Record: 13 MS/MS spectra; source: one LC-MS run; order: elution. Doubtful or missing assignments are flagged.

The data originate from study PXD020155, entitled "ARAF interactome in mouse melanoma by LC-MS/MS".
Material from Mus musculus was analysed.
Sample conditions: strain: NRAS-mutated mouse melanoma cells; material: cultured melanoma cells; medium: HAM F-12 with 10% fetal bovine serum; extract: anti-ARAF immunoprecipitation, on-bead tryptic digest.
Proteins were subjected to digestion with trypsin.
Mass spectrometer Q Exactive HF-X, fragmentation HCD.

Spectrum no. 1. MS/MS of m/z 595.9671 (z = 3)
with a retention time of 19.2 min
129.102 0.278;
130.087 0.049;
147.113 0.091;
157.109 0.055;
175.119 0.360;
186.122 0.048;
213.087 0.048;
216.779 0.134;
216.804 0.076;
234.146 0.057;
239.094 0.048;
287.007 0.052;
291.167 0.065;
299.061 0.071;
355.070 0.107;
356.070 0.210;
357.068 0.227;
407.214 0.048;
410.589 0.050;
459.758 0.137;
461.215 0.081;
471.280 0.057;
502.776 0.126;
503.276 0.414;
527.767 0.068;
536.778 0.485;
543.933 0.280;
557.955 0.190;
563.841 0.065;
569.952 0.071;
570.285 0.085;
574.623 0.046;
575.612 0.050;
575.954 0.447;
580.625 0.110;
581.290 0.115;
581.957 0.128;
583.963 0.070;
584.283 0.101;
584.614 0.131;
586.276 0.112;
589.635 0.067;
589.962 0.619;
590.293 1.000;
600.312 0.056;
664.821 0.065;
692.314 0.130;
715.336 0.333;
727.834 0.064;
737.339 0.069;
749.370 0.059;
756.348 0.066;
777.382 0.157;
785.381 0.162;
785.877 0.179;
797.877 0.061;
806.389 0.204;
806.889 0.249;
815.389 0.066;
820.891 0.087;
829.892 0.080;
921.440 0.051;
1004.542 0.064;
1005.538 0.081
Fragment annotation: no ion series assigned
Potential peptides: no reliable match
Measured neutral mass: 1784.879 Da

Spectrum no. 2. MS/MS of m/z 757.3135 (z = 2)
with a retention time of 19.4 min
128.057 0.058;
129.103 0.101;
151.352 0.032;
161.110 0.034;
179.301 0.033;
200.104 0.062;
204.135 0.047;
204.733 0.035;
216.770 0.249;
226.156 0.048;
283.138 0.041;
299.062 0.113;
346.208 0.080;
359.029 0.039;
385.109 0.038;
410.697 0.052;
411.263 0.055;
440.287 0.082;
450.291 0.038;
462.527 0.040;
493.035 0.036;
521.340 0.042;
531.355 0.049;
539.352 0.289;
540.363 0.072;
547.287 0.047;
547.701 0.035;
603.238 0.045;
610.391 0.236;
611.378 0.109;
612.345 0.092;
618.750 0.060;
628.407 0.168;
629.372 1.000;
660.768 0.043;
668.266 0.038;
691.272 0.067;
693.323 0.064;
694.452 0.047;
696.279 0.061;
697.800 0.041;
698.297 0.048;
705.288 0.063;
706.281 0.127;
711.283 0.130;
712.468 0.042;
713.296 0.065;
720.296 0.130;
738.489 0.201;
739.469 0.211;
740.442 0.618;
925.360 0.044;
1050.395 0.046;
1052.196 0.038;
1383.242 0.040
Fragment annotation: no ion series assigned
Potential peptides: not identified
Measured neutral mass: 1512.612 Da

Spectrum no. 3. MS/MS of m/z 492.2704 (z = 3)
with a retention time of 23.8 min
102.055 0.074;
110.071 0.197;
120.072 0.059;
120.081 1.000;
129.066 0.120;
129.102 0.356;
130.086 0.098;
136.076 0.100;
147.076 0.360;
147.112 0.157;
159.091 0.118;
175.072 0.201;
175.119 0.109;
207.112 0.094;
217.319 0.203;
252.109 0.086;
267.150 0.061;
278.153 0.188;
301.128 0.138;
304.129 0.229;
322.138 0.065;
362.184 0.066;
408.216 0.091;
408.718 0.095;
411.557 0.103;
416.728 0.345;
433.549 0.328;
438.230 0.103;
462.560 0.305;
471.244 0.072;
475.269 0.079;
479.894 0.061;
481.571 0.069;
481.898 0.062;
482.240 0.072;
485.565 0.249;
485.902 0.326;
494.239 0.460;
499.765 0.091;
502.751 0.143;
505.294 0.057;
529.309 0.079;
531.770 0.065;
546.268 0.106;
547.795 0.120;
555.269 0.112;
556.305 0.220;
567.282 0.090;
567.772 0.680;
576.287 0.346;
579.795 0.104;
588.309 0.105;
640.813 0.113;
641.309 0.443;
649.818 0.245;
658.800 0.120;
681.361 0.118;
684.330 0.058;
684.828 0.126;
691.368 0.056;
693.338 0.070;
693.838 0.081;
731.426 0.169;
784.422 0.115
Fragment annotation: no ion series assigned
Potential peptides: none found
Measured neutral mass: 1473.789 Da

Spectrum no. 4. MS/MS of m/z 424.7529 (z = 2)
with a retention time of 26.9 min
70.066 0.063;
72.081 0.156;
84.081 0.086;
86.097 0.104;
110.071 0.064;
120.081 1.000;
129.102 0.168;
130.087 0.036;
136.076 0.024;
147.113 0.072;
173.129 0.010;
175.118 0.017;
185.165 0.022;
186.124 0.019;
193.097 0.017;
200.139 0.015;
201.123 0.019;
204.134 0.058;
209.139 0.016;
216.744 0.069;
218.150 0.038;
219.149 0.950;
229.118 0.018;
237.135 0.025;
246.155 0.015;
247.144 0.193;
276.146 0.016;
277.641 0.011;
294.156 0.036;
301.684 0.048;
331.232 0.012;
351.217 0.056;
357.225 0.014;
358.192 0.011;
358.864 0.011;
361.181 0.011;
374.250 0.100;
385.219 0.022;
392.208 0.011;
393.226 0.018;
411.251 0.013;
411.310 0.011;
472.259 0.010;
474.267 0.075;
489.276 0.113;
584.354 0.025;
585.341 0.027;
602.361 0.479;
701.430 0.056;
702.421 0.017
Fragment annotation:
immonium V: 72.081
immonium K-NH3: 84.081
immonium L/I: 86.097
immonium F: 120.081
y_1-H2O: 129.102
y_1-NH3: 130.087
y_1: 147.113
y_2-H2O: 200.139
y_2-NH3: 201.123
y_2: 218.150
a_2: 219.149
int. ID: 229.118
b_2: 247.144
y_5++: 301.684
y_6++: 351.217
y_3-NH3: 357.225
y_3: 374.250
int. IDR: 385.219
y_4: 489.276
y_5-H2O: 584.354
y_5: 602.361
y_6: 701.430
Potential peptides:
- FVIDRAK, 95%
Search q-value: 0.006 | Measured neutral mass: 847.491 Da

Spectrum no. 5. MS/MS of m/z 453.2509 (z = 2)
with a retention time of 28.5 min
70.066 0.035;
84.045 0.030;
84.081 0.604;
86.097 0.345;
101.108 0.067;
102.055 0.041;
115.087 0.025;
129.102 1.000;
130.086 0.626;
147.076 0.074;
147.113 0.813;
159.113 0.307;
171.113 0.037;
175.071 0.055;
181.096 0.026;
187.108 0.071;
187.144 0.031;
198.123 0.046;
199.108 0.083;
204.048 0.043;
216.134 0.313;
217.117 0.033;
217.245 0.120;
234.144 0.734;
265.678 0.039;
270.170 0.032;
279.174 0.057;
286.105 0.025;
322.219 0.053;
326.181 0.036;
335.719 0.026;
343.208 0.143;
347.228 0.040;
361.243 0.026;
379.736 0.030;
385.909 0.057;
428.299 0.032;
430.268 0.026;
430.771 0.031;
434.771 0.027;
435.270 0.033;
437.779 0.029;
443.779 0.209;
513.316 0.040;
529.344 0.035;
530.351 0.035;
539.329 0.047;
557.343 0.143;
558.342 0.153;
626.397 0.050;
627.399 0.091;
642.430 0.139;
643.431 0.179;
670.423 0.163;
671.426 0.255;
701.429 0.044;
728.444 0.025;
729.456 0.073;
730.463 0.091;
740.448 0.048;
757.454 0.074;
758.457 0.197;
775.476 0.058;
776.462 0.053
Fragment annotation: no ion series assigned
Potential peptides: none found
Measured neutral mass: 904.487 Da
Some peaks fit a peptide that may have been co-isolated: SVRITLSK, charge 2, m/z 452.28; its peaks: y_1 147.113, b_2 187.108, y_2 234.144, b_3 343.208, y_3 347.228, b_5 557.343, b_6 670.423, b_7 757.454

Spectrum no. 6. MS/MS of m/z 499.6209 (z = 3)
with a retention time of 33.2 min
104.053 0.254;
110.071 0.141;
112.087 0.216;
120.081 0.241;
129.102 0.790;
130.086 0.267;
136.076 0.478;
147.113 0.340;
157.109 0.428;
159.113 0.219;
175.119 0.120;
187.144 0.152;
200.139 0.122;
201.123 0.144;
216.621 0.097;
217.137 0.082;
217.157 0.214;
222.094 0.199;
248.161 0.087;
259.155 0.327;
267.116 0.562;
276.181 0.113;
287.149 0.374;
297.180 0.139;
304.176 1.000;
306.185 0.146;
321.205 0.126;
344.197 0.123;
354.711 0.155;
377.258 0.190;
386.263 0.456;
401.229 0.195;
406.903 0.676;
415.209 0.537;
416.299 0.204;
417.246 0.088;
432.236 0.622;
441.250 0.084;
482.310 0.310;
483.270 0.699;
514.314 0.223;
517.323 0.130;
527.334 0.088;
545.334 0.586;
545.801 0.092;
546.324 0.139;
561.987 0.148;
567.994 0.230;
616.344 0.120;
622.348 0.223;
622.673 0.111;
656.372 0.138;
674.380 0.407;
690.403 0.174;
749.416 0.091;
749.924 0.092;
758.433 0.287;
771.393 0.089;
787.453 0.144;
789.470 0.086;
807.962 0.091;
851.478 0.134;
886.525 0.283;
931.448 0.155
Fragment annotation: no ion series assigned
Potential peptides: no reliable match
Measured neutral mass: 1495.841 Da

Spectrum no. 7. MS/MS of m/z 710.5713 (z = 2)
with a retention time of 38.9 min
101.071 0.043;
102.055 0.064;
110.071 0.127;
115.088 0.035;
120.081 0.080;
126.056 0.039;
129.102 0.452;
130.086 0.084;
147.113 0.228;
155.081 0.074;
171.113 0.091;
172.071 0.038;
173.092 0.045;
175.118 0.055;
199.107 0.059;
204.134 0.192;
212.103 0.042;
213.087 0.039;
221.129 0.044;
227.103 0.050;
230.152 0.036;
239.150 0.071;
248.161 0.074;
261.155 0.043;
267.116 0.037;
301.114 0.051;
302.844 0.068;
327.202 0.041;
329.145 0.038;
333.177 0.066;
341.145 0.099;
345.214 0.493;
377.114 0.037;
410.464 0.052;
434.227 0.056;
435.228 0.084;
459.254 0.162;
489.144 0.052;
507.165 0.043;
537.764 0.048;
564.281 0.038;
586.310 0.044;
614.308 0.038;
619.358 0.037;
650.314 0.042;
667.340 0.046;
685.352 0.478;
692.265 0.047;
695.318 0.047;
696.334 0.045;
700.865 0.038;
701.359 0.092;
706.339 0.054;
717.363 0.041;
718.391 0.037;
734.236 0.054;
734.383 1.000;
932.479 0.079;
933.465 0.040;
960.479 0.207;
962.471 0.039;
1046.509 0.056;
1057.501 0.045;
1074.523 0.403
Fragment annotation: no ion series assigned
Potential peptides: no peptide assigned
Measured neutral mass: 1419.128 Da
Some peaks fit a peptide that may have been co-isolated: VRYSLDPENPTK, charge 2, m/z 709.87; its peaks: y_1 147.113, y_2 248.161, y_3 345.214, y_4 459.254, b_5 619.358, y_6 685.352, b_6 734.383, b_8 960.479, b_9 1074.523

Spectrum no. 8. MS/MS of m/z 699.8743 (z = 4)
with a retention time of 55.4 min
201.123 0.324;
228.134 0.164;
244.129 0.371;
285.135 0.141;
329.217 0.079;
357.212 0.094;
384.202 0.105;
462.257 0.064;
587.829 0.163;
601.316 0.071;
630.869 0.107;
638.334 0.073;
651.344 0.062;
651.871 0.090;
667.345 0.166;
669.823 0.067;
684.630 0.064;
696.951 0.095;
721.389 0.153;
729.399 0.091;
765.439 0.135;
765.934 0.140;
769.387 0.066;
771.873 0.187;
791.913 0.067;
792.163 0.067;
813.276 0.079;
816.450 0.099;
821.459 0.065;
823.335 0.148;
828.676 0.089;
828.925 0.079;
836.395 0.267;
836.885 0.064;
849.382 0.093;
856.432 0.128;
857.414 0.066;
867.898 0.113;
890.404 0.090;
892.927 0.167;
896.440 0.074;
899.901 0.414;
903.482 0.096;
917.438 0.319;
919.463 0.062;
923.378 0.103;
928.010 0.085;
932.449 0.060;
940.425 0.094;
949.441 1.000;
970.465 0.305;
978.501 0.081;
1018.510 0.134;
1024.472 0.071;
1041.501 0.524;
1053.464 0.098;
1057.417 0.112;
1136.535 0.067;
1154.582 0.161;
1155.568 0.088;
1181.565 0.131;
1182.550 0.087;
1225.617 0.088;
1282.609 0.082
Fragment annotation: no ion series assigned
Potential peptides: unassigned
Measured neutral mass: 2795.468 Da

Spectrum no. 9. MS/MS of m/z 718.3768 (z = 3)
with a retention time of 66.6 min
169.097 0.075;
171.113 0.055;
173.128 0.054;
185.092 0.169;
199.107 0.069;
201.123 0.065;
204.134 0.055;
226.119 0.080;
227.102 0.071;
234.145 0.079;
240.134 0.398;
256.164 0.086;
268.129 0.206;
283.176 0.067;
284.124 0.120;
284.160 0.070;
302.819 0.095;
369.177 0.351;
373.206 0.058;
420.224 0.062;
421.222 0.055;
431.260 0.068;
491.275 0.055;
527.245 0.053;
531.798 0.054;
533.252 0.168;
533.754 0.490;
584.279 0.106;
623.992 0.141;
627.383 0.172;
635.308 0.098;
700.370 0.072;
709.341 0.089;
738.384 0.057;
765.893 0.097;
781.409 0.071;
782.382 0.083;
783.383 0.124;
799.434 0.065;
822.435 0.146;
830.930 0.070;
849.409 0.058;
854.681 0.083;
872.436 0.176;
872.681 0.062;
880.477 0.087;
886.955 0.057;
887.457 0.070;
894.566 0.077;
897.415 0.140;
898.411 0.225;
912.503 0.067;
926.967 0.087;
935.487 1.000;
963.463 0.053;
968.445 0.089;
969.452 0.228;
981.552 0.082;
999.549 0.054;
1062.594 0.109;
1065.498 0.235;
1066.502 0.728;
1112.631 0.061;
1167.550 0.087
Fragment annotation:
b_2: 185.092
a_3: 256.164
b_3: 284.160
y_15+++: 623.992
y_11++: 709.341
y_12++: 765.893
y_13++: 822.435
y_14++: 886.955
y_14++ iso1: 887.457
y_15-NH3++: 926.967
y_15++: 935.487
Potential peptides:
- (ac)-AAVPELLEQQEEDRSKLR, 90%
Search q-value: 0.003 | Measured neutral mass: 2152.109 Da
Likely co-fragmented peptide: VTNRNITLSLVANPSHLEAVDPVVQGK, charge 4, m/z 718.65; its peaks: b_2 201.123, y_2 204.134, y_4 431.260, y_6 627.383, b_7 799.434, b_9 999.549, b_10 1112.631

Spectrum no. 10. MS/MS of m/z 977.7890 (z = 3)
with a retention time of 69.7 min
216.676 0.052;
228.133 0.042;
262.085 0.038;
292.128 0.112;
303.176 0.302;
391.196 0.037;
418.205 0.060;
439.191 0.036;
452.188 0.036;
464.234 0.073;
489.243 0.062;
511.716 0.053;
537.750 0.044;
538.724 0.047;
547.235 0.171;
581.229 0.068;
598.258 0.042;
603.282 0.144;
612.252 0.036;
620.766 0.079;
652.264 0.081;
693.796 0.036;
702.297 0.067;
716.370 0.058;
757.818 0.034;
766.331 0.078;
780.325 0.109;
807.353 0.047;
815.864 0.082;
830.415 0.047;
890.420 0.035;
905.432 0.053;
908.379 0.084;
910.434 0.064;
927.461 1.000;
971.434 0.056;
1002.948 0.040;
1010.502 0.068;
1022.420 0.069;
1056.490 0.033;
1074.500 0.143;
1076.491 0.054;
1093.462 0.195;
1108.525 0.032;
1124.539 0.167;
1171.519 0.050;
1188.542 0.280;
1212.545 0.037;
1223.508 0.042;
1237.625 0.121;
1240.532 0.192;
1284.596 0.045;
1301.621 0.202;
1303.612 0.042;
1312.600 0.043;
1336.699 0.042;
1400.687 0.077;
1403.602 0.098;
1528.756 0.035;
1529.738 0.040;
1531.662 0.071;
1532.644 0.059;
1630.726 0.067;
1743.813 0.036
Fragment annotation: no ion series assigned
Potential peptides: no confident match
Measured neutral mass: 2930.345 Da

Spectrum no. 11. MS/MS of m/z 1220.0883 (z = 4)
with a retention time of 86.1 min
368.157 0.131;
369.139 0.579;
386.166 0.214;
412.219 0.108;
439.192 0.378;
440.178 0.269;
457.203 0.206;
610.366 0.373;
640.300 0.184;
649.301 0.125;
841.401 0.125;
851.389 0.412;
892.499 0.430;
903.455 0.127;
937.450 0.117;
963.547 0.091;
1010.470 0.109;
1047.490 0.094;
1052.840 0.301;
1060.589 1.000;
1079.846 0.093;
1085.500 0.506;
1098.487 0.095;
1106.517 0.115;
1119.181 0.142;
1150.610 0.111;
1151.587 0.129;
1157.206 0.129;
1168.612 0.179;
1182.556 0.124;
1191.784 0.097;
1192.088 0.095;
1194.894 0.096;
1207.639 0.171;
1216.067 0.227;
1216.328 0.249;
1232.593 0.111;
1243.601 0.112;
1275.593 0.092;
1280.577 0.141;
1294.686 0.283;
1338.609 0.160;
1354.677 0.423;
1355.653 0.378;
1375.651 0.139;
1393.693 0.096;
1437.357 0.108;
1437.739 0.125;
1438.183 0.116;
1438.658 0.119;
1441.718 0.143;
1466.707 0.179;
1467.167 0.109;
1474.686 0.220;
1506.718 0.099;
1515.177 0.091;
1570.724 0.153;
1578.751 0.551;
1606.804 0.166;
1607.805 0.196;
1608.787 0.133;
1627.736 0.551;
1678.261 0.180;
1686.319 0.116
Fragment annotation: no ion series assigned
Potential peptides: unidentified
Measured neutral mass: 4876.324 Da

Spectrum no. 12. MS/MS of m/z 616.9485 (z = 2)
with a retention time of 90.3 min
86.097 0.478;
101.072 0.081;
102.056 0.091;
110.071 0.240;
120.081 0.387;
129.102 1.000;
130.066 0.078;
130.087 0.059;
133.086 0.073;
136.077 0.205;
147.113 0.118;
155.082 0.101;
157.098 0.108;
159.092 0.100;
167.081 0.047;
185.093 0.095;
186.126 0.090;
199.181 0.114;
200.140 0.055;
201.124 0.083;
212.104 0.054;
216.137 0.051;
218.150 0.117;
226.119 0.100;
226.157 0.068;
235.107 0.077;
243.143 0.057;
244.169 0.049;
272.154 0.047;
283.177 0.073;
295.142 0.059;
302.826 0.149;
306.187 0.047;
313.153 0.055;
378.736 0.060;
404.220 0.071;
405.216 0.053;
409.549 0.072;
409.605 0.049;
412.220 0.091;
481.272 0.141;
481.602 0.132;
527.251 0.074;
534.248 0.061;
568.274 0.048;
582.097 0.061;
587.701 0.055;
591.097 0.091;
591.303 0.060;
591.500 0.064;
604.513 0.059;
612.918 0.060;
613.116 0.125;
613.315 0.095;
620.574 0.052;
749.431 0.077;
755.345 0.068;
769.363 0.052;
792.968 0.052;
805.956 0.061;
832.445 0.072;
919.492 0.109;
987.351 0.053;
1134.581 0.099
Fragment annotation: no ion series assigned
Potential peptides: unassigned
Measured neutral mass: 1231.882 Da

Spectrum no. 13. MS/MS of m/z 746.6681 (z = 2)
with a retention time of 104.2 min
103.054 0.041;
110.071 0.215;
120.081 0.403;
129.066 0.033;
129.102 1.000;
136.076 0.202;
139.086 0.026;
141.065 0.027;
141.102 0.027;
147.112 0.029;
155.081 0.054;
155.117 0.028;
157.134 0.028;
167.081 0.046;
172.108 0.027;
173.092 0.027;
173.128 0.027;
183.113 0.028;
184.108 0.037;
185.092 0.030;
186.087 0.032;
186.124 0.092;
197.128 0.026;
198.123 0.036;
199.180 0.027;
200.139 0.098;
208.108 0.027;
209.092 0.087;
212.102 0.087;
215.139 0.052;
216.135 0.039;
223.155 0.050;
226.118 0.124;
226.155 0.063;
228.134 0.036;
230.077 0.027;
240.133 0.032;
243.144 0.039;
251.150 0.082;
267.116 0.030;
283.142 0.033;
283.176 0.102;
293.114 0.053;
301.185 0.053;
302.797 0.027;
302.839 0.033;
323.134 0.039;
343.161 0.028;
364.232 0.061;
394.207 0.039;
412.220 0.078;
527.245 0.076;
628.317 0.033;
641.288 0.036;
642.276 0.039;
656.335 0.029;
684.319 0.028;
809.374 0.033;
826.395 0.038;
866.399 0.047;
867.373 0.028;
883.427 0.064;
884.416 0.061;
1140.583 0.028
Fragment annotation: no ion series assigned
Potential peptides: no confident match
Measured neutral mass: 1491.322 Da